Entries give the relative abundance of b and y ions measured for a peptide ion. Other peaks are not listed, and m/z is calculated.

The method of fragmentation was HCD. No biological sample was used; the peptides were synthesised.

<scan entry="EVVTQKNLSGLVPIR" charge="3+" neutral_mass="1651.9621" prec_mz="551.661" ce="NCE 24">
<moz>385.256 712.933 654.430 663.399 741.462 484.324 229.118 612.875 548.846 597.408 193.132 585.330 799.431 242.666 500.277 328.187 1056.568 968.589 912.515 456.761 371.235 175.119 854.546 400.219 1169.652 528.788 685.388 999.547 299.208 634.864 429.234 762.467 327.719 1096.684 427.777 343.198 288.203 557.293</moz>
<intensity>100 93 68 67 51 43 27 13 13 11 9 9 8 7 6 6 6 5 4 4 4 4 4 3 3 3 2 2 2 2 2 1 1 1 1 1 1 1</intensity>
<ion>"y(3)" "y(13)^2+" "y(6)" "y(12)^2+" "y(7)" "y(4)" "b(2)" "y(11)^2+" "y(10)^2+" "y(5)" "y(3)^2+" "b(11)^2+" "b(7)" "y(4)^2+" "b(9)^2+" "b(3)" "b(10)" "y(9)" "b(8)" "b(8)^2+" "y(7)^2+" "y(1)" "y(8)" "b(7)^2+" "b(11)" "b(10)^2+" "b(6)" "b(9)" "y(5)^2+" "b(12)^2+" "b(4)" "y(14)^2+" "y(6)^2+" "y(10)" "y(8)^2+" "b(6)^2+" "y(2)" "b(5)"</ion>
</scan>

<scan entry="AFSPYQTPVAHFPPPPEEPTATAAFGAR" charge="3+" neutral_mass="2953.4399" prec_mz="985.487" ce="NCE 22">
<moz>804.904 962.505 756.378 707.852 481.756 1346.653 1326.642 306.145 1080.547 770.883 878.439 1317.643 1414.696 1195.100 722.356 1131.071 175.119 1325.158 996.978 982.487 694.320 1091.548 795.367 819.409 865.453 521.283</moz>
<intensity>100 32 31 29 25 24 22 21 20 19 18 17 16 16 15 12 12 11 10 10 9 9 8 8 7 6</intensity>
<ion>"y(16)^2+" "y(10)" "y(15)^2+" "y(14)^2+" "y(10)^2+" "b(12)" "b(25)^2+" "b(3)" "y(21)^2+" "b(14)^2+" "y(17)^2+" "y(13)" "y(14)" "y(23)^2+" "b(13)^2+" "y(22)^2+" "y(1)" "y(25)^2+" "b(18)^2+" "y(19)^2+" "b(6)" "y(11)" "b(7)" "b(15)^2+" "y(9)" "y(5)"</ion>
</scan>

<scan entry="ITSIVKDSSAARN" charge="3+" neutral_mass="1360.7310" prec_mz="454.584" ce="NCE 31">
<moz>574.307 624.831 720.327 474.249 424.715 848.422 215.139 605.300 947.490 302.171 530.791 431.236 518.268 360.199 133.061 289.162 1060.575 259.638 216.122 415.255 180.603</moz>
<intensity>100 84 52 43 38 32 29 27 14 14 13 11 10 8 6 2 1 1 1 1 1</intensity>
<ion>"y(11)^2+" "y(12)^2+" "y(7)" "y(9)^2+" "y(8)^2+" "y(8)" "b(2)" "y(6)" "y(9)" "b(3)" "y(10)^2+" "y(4)" "y(5)" "y(3)" "y(1)" "y(2)" "y(10)" "y(5)^2+" "y(4)^2+" "b(4)" "y(3)^2+"</ion>
</scan>

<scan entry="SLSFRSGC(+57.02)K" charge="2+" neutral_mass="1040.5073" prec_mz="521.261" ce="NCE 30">
<moz>841.398 421.203 201.123 477.745 754.366 895.409 147.113 288.155 607.298 451.197 735.378 591.325 307.143 377.687 364.165 678.357 954.483</moz>
<intensity>100 32 29 17 15 11 10 6 5 5 4 4 3 3 2 2 1</intensity>
<ion>"y(7)" "y(7)^2+" "b(2)" "y(8)^2+" "y(6)" "b(8)" "y(1)" "b(3)" "y(5)" "y(4)" "b(7)" "b(5)" "y(2)" "y(6)^2+" "y(3)" "b(6)" "y(8)"</ion>
</scan>

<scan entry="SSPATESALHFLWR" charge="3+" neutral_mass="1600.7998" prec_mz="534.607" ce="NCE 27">
<moz>714.375 630.330 665.849 175.071 621.351 758.410 515.285 579.806 474.282 361.198 379.708 175.119 871.494 1029.563 942.531 1158.605 436.250</moz>
<intensity>100 67 47 25 21 12 11 10 9 8 8 6 5 4 3 3 2</intensity>
<ion>"y(12)^2+" "y(10)^2+" "y(11)^2+" "b(2)" "y(4)" "y(5)" "y(8)^2+" "y(9)^2+" "y(3)" "y(2)" "y(5)^2+" "y(1)" "y(6)" "y(8)" "y(7)" "y(9)" "y(6)^2+"</ion>
</scan>